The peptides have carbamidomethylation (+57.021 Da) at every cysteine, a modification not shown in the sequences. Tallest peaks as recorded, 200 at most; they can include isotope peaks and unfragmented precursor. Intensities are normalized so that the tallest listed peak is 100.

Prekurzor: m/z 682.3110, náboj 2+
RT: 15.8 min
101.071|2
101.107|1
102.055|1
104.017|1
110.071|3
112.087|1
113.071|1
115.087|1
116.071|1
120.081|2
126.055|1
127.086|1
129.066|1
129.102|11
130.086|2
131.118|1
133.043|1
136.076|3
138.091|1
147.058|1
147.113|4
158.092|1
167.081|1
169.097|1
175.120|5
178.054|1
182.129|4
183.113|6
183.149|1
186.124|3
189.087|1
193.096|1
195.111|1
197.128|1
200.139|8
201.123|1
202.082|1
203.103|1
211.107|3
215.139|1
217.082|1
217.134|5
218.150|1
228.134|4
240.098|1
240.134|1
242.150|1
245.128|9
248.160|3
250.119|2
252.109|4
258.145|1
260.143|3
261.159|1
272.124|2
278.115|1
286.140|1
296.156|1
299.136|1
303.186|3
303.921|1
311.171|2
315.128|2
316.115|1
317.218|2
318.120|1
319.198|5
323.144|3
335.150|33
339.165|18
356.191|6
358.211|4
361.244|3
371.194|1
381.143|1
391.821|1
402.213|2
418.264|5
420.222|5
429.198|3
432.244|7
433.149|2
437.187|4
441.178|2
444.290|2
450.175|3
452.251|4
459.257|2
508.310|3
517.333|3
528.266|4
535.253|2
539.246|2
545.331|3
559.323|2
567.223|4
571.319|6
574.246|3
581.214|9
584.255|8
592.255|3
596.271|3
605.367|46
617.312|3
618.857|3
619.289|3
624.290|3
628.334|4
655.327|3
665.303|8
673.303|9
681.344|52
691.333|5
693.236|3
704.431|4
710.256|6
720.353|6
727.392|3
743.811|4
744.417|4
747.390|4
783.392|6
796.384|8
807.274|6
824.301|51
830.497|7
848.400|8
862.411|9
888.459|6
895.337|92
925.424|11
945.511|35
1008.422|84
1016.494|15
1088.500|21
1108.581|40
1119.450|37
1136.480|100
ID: QVQLANEMDCR
Assignment confidence: secure, 99%
Mods: only the fixed ones
Molecular formula: C53H90N18O20S2
Calculated mass: 1362.6020 Da
Backbone bonds with an ion: 9 of 10
Residues the ladder does not order: Q1-V2
Assignments: a1 101.07; imm. E 102.06; imm. R-NH3 112.09; imm. C(cam) 133.04; y1-NH3 158.09; y1 175.12; a2 200.14; b2-NH3 211.11; b2 228.13; QL internal 242.15; ANE internal 315.13; y2-NH3 318.12; y2 335.15; b3-NH3 339.17; b3 356.19; y3-NH3 433.15; y3 450.18; b4-NH3 452.25; y4 581.21; parent-H2O(2+) 673.30; y5-NH3 693.24; y5 710.26; b7 783.39; y6-NH3 807.27; y6 824.30; y7 895.34; y8 1008.42; y9-NH3 1119.45; y9 1136.48

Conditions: The sample originates from Polytomella sp. SAG 198.80. The sample: strain: SAG 198.80; material: cells; medium: HBP medium with butyrate (1 gC/L); time: exponential growth phase. The proteins were cleaved with trypsin. Instrument for these spectra: Q Exactive HF.